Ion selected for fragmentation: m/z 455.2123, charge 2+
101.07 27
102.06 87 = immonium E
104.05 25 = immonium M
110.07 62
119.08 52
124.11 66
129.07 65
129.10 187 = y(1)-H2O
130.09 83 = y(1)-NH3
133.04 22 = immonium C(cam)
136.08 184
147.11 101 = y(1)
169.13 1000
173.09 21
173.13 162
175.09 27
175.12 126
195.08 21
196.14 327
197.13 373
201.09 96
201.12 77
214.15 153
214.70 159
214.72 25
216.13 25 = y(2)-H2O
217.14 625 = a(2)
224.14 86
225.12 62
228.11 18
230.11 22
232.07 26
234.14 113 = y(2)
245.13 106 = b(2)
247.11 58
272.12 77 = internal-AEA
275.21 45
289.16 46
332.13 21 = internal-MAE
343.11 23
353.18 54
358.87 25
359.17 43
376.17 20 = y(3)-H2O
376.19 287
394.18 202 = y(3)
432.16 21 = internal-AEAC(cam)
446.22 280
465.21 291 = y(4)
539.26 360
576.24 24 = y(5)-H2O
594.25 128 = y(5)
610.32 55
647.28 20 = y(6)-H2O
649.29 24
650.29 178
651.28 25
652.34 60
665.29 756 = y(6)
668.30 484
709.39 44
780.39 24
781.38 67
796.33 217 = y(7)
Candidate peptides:
1. LMAEAC(cam)SK (99%)
Formula: C36H64N10O13S2 | Intensity explained: 37% | Measured neutral mass: 908.410 Da

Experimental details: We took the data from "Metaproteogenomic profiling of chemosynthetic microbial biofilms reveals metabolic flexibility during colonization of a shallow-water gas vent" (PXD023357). Sample details: organism: microbial mat metagenome (Epsilon- and Gammaproteobacteria); material: filamentous microbial biofilm; setting: shallow-water marine gas vent, about 3 m depth; extract: total protein, Laemmli buffer and urea, in-gel trypsin digest; method: label-free nanoLC-MS/MS, C18, Q Exactive HF, data-dependent acquisition. Digest: trypsin.